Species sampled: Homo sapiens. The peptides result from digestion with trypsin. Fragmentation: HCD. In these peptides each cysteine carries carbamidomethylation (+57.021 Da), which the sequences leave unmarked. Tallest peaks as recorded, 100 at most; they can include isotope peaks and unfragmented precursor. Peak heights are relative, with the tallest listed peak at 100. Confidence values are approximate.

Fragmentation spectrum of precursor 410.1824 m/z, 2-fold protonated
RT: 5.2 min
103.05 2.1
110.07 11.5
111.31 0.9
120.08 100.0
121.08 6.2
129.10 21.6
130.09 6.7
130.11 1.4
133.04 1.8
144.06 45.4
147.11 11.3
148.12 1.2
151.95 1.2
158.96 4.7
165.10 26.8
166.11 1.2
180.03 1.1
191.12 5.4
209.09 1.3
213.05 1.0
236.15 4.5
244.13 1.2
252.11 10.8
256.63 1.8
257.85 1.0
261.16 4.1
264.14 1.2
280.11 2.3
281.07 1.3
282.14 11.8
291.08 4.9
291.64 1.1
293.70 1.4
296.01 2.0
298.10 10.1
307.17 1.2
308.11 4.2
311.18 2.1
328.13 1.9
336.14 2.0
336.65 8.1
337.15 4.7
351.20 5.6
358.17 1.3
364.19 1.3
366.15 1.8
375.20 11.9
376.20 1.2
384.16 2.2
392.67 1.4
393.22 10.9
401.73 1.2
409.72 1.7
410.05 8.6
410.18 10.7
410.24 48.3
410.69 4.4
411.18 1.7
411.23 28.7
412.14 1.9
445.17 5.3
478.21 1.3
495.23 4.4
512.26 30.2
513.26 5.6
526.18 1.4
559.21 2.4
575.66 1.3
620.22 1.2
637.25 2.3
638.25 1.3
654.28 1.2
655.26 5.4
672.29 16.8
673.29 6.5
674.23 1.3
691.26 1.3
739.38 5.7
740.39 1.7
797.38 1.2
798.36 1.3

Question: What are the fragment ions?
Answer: 147.11 -> y1 | 261.16 -> y2 | 375.20 -> y3 | 512.26 -> y4 | 256.63 -> y4++ | 672.29 -> y5 | 336.65 -> y5++ | 308.11 -> b2 | 445.17 -> b3 | 559.21 -> b4 | 129.10 -> y1-H2O | 130.09 -> y1-NH3 | 244.13 -> y2-NH3 | 358.17 -> y3-NH3 | 495.23 -> y4-NH3 | 655.26 -> y5-NH3 | 328.13 -> y5-NH3++ | 410.18 -> prec++ | 252.11 -> int(HN) | 298.10 -> int(CH) | 366.15 -> int(HNN) | 412.14 -> int(CHN) | 526.18 -> int(CHNN) | 110.07 -> imm. H | 120.08 -> imm. F | 133.04 -> imm. C(cam) | 121.08 -> imm. F iso1 | 130.11 -> y1-H2O iso1 | 148.12 -> y1 iso1 | 337.15 -> y5++ iso1 | 376.20 -> y3 iso1 | 513.26 -> y4 iso1 | 673.29 -> y5 iso1

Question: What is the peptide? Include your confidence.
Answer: FCHNNK 98%

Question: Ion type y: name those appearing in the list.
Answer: y1, y2, y3, y4 and y5.

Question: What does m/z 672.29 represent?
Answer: m/z 672.29 = y5; the last 5 residues (CHNNK), charge 1+.